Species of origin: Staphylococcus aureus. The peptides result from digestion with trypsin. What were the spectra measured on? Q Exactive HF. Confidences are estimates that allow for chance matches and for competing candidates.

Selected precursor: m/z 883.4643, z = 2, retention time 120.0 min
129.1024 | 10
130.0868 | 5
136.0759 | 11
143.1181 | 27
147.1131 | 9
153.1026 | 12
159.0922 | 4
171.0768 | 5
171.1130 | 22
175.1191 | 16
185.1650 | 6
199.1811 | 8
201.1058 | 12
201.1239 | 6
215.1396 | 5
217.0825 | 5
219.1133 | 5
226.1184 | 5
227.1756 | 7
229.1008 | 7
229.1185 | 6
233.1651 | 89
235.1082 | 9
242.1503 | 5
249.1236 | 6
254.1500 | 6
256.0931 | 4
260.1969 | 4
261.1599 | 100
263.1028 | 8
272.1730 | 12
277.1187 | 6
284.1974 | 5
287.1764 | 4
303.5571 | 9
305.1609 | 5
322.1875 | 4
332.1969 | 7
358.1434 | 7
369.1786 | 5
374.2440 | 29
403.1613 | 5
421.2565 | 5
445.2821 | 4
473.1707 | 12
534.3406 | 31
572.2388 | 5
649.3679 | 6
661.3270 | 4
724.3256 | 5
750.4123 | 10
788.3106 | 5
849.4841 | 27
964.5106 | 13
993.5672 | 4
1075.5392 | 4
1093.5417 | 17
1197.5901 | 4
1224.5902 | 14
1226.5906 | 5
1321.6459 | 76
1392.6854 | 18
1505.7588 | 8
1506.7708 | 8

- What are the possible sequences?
  * FILAPMEDVTDIVFR, almost certain, 99%

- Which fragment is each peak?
  175.12 [y1] | 199.18 [internal IL-28] | 201.11 [internal PM-28] | 201.12 [internal VT] | 217.08 [internal TD] | 227.18 [internal IL] | 229.10 [internal PM] | 229.12 [internal DI] | 233.17 [a2] | 261.16 [b2] | 305.16 [y2-17] | 322.19 [y2] | 358.14 [internal PME] | 374.24 [b3] | 421.26 [y3] | 445.28 [b4] | 473.17 [internal PMED] | 534.34 [y4] | 572.24 [internal PMEDV] | 649.37 [y5] | 661.33 [y11^2] | 750.41 [y6] | 849.48 [y7] | 964.51 [y8] | 1075.54 [y9-18] | 1224.59 [y10] | 1321.65 [y11] | 1392.69 [y12] | 1505.76 [y13] | 1506.77 [y13 iso1]

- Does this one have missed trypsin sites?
  No, none.